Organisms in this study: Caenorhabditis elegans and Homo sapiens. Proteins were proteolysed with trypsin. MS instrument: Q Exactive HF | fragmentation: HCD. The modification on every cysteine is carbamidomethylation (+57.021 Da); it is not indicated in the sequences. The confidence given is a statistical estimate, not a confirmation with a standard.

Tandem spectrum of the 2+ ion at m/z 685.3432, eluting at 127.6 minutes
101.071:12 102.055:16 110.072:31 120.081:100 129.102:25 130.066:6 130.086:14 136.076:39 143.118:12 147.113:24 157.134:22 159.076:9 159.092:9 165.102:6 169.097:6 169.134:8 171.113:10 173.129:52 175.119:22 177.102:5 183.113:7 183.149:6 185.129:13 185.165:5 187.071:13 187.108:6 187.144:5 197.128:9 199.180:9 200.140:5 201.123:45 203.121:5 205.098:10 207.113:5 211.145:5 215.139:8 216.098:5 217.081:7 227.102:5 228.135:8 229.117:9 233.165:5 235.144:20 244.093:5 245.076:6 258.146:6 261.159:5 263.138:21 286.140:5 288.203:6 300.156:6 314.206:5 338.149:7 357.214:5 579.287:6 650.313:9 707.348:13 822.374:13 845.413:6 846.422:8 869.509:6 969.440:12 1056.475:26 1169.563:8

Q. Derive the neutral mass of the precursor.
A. With 1.00728 as the proton mass, (m/z − 1.00728) × 2 = 1368.672 Da.

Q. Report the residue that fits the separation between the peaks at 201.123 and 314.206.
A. The match is leucine or isoleucine (L/I): gap 113.083, residue mass 113.084.

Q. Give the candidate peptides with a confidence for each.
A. SLLSFDQFQER
Probability: 0.99

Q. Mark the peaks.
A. 120.08 [imm(F)] | 173.13 [a2] | 201.12 [b2] | 1056.48 [y8] | 175.12 [y1] | 102.06 [imm(E)] | 707.35 [y5] | 822.37 [y6] | 969.44 [y7] | 101.07 [imm(Q)] | 1169.56 [y9] | 183.11 [b2-H2O] | 579.29 [y4] | 314.21 [b3]